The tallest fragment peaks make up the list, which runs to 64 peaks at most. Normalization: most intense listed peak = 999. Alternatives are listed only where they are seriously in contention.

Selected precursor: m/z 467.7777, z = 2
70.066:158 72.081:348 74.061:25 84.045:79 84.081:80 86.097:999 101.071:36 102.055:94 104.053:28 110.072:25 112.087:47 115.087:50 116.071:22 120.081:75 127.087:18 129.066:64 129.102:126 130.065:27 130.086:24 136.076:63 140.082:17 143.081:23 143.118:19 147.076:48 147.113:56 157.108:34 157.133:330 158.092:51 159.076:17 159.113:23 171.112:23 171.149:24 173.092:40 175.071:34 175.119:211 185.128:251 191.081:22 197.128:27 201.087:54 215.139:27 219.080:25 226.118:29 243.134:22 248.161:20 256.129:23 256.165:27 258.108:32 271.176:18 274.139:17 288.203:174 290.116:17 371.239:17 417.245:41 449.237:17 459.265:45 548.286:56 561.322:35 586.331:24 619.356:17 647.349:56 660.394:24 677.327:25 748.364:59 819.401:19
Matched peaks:
  175.119 y_1
  288.203 y_2
  417.245 y_3
  371.239 b_3
  647.349 b_5
  157.108 y_1-H2O
  158.092 y_1-NH3
  271.176 y_2-NH3
  619.356 a_5
  459.265 p-NH3^2
  74.061 immonium T
  84.045 immonium E-H2O
  86.097 immonium L/I
  102.055 immonium E
  112.087 immonium R-NH3
  120.081 immonium F
Potential peptides: {"RTIFELR": 0.98}
Mods: none
Elemental formula: C42H71N13O11
Calculated mass: 933.5396 Da
Mass error: +1.3 ppm
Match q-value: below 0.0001
Observed mass: 933.541 Da
Residues the ladder does not order: R1-I3
Likely co-fragmented peptide: LAAEMLER/2 at m/z 466.75, with b_2 185.128, b_3 256.165, y_4 548.286, y_5 677.327, y_6 748.364, y_7 819.401

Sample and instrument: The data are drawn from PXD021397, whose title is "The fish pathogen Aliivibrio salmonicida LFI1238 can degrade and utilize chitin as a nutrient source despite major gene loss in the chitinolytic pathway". Taxonomy: Aliivibrio salmonicida LFI1238. Recorded for this sample: strain: LFI1238; medium: minimal medium with 1% beta-chitin as sole carbon source; time: mid-exponential phase. Cleavage enzyme: trypsin. Mass spectrometer Q Exactive, fragmentation HCD.